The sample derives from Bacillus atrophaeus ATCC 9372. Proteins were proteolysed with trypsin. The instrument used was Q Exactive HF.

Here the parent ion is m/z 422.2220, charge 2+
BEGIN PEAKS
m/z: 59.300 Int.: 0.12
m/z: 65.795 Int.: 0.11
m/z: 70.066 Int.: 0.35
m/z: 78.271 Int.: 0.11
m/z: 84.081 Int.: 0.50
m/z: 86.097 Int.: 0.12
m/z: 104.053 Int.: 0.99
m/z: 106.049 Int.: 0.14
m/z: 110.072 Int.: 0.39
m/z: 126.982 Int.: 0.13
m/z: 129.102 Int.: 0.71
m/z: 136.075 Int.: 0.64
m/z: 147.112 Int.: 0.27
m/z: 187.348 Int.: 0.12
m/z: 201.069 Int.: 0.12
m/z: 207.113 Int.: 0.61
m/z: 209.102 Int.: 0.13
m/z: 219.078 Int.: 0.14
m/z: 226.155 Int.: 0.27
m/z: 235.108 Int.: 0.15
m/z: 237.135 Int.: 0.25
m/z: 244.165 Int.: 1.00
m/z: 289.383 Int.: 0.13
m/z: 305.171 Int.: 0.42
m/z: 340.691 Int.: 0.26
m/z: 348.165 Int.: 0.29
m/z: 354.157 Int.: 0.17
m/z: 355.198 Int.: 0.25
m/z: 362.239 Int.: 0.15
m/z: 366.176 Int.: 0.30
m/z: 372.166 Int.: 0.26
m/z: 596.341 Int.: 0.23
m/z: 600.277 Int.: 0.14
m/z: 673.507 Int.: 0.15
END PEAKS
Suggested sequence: YAHVEPK
Probability correct: 99%
Molecular formula: C39H58N10O11
Calculated mass: 842.4287 Da
Matched intensity: 73%
Bonds covered: 5 of 6
Source protein: DEAD-box ATP-dependent RNA helicase CshB (cshB, A0ABN3ZFP7)
Position in protein: 207-213
Taxon: Bacillus atrophaeus
Annotation: y2 244.165, y1-H2O 129.102, imm. Y 136.075, a2 207.113, imm. K-NH3 84.081, y5++ 305.171, imm. H 110.072, imm. P 70.066, HVE internal 366.176, HVE-H2O internal 348.165, y2-H2O 226.155, y1 147.112, y6++ 340.691, b3 372.166, y3-H2O 355.198, HV internal 237.135, b3-H2O 354.157, b2 235.108, b5 600.277, AH internal 209.102